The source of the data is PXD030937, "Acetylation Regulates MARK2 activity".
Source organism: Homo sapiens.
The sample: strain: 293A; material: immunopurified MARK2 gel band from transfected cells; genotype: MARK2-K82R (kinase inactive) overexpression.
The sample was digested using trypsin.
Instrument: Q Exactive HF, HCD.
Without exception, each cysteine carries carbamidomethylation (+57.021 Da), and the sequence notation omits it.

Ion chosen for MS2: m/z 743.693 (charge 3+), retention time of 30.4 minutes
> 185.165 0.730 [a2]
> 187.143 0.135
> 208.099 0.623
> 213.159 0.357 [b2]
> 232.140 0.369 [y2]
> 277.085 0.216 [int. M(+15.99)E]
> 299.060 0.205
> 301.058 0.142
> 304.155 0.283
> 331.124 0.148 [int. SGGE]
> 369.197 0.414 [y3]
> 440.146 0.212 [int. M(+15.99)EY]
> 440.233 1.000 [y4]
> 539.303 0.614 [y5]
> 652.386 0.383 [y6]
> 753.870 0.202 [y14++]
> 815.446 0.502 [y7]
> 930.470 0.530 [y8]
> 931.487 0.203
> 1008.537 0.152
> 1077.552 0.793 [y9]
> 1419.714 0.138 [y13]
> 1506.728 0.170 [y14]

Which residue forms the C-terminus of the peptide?
It is arginine (R).

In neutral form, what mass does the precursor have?
Evaluating 3 × (m/z − 1.00728) gives 2228.057 Da.

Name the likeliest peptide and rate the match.
LVM(+15.99)EYASGGEVFDYLVAHGR (0.99)